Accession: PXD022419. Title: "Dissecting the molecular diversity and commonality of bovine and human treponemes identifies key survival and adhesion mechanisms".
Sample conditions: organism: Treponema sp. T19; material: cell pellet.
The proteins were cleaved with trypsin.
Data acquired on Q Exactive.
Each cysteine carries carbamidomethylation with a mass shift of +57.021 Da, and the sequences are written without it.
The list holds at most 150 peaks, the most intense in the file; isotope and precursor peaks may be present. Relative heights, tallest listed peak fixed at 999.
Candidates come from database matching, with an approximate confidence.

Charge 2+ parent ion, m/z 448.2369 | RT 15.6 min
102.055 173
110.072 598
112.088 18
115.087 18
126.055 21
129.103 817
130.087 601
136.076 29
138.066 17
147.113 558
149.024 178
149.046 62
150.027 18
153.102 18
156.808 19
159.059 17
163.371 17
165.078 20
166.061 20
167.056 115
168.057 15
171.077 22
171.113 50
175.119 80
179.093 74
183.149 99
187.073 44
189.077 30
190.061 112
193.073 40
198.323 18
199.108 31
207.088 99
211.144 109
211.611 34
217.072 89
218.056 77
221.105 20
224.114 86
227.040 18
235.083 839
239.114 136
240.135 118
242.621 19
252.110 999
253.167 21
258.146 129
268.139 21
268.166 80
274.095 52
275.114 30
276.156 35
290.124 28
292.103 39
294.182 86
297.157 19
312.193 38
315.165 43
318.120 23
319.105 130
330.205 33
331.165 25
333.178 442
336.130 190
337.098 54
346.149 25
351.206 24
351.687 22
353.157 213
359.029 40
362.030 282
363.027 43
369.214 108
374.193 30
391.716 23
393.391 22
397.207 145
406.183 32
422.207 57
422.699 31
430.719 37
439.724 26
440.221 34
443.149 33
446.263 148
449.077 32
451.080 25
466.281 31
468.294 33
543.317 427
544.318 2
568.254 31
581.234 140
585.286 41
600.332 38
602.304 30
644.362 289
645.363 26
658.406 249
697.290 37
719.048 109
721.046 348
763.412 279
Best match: NHTPLGEK - very strong, 99%
Formula: C38H62N12O13
Monoisotopic mass: 894.4559 Da
Explained intensity: 68%
Precursor neutral mass: 894.459 Da
Order not shown by the fragments: N1-H2
Peak assignments: {"102.055": "E immonium", "110.072": "H immonium", "129.103": "y(1)-H2O", "130.087": "y(1)-NH3", "147.113": "y(1)", "171.113": "LG internal", "183.149": "PL-CO internal", "187.073": "GE internal", "199.108": "TP internal", "211.144": "PL internal", "221.105": "HT-H2O internal", "224.114": "a(2)", "235.083": "b(2)-NH3", "239.114": "HT internal", "252.110": "b(2)", "258.146": "y(2)-H2O", "268.166": "PLG internal", "276.156": "y(2)", "294.182": "TPL-H2O internal", "312.193": "TPL internal", "315.165": "y(3)-H2O", "333.178": "y(3)", "336.130": "b(3)-NH3", "353.157": "b(3)", "369.214": "TPLG internal", "397.207": "PLGE internal", "439.724": "precursor-NH3++", "446.263": "y(4)", "543.317": "y(5)", "544.318": "y(5) isotope", "602.304": "b(6)-H2O", "644.362": "y(6)", "645.363": "y(6) isotope", "763.412": "y(7)-H2O"}